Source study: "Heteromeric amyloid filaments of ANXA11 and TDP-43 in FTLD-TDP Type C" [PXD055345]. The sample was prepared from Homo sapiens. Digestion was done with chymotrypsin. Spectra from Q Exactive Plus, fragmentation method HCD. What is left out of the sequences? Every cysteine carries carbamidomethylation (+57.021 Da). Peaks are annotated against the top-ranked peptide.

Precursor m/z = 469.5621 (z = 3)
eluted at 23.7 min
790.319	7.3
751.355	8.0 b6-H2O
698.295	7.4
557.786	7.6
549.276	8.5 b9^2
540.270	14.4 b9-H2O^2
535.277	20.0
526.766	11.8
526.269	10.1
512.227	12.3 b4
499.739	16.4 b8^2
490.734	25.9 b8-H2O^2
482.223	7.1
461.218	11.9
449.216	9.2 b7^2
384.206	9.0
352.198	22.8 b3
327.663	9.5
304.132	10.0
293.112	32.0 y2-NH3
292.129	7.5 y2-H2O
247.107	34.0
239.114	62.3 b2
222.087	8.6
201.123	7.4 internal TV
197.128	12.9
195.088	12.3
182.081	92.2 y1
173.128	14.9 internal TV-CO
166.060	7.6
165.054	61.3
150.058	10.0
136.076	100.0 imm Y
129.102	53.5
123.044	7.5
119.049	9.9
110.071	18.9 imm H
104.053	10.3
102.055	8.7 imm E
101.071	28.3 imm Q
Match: THICKEQTVQY - confident, 99%
Mods: only the fixed ones
Mass error: -1.1 ppm
Matched intensity: 59%
Source protein: V-type proton ATPase subunit H (ATP6V1H, Q9UI12)
Taxon: Homo sapiens
Precursor neutral mass: 1405.664 Da
Cleavage: one end was not made by the enzyme
Stretches of unproven order: T1-H2, K5-Q7